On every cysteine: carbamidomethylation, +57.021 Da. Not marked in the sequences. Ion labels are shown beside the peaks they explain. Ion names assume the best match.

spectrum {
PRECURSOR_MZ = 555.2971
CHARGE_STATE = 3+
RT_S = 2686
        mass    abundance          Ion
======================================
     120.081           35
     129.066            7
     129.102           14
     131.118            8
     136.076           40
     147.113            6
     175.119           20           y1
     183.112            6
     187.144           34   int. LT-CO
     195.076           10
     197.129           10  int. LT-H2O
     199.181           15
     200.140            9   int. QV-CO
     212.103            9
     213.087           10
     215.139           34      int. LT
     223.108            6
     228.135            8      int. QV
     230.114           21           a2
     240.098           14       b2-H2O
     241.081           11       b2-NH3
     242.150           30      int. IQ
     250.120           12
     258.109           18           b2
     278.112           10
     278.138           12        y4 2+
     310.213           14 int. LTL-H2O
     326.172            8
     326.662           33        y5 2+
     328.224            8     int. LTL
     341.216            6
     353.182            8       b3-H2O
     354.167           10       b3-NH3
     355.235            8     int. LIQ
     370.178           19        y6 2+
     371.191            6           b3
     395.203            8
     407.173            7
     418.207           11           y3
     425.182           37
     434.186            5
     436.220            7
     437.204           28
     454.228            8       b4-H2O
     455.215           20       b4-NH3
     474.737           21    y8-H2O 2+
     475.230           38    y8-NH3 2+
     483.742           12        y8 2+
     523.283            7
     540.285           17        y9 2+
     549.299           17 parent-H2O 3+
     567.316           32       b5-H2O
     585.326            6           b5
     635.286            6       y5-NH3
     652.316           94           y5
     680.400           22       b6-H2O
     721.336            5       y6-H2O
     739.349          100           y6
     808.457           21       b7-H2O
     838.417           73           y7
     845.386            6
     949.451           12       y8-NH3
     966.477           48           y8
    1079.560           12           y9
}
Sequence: QELTLIQVSPHNER
Assignment confidence: 99%
Alternative assignments: none found
Modifications: none
Theoretical neutral mass: 1662.8689 Da
Explained intensity: 75%
Bonds covered: 10 of 13
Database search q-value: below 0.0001
Measured neutral mass: 1662.869 Da

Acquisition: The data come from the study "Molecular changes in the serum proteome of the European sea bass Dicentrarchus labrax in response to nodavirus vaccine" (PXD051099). Taxonomy: Dicentrarchus labrax. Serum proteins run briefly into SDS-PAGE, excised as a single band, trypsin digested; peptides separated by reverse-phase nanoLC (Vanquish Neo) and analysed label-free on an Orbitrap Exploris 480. Recorded for this sample: material: blood serum. The peptides result from digestion with trypsin. The data come from Orbitrap Exploris 480.